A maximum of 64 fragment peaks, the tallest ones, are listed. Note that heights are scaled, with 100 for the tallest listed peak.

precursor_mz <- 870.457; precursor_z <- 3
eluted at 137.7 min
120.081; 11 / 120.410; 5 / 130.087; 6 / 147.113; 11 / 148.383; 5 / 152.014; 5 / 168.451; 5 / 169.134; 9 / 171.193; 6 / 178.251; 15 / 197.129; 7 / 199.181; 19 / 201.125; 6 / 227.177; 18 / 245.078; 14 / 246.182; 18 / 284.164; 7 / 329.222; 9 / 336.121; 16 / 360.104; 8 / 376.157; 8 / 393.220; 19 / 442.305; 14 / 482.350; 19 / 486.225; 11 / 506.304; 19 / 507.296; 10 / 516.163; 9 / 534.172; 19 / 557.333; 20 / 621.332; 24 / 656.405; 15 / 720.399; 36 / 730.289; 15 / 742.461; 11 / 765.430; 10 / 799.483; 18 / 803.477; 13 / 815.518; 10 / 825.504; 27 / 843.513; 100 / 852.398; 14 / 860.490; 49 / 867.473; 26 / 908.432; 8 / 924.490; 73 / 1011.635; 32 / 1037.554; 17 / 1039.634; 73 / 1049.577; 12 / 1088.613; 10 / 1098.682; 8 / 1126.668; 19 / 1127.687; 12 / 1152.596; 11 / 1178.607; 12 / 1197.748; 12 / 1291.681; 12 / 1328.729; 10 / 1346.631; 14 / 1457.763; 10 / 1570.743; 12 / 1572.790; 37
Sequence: IIVRPYTPVSSDEDLGFVDLM[+15.9949]VK (confident, 99%)
Chemical formula: C118H189N27O37S | Intensity explained: 74% | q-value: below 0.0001 | Protein match: NADH-cytochrome b5 reductase (hpo-19, O16521) | Location: 97-119 | Order not fixed by the main ion series: V3-R4, P5-Y6, P8-V9, S11-D12
Fragment assignments: 120.08 imm. F, 130.09 y1-NH3, 147.11 y1, 169.13 internal-PV-CO, 197.13 internal-PV, 199.18 a2, 227.18 b2, 245.08 internal-DE, 246.18 y2, 284.16 internal-PVS, 329.22 y3-CH4SO, 360.10 internal-DED, 376.16 internal-DLM[+15.9949], 393.22 y3, 442.31 y4-CH4SO, 482.35 b4, 486.23 internal-PVSSD, 506.30 y4, 557.33 y5-CH4SO, 621.33 y5, 656.41 y6-CH4SO, 720.40 y6, 742.46 b6, 815.52 a7, 825.50 b7-H2O, 843.51 b7, 860.49 y8-CH4SO, 867.47 y7, 924.49 y8, 1011.64 a9, 1039.63 b9, 1126.67 b10, 1152.60 y10, 1328.73 b12, 1457.76 b13, 1570.74 y14, 1572.79 b14

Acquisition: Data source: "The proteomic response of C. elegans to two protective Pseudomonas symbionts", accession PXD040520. The biological material was derived from Caenorhabditis elegans. Conditions of this sample: material: whole body; genotype: wild type; treatment: Pseudomonas lurida MYb11; time: 12 h post L4 (young adult); medium: peptone-free medium plates. For digestion, trypsin was used. Fragment spectra were generated by HCD and measured on Orbitrap Fusion Lumos.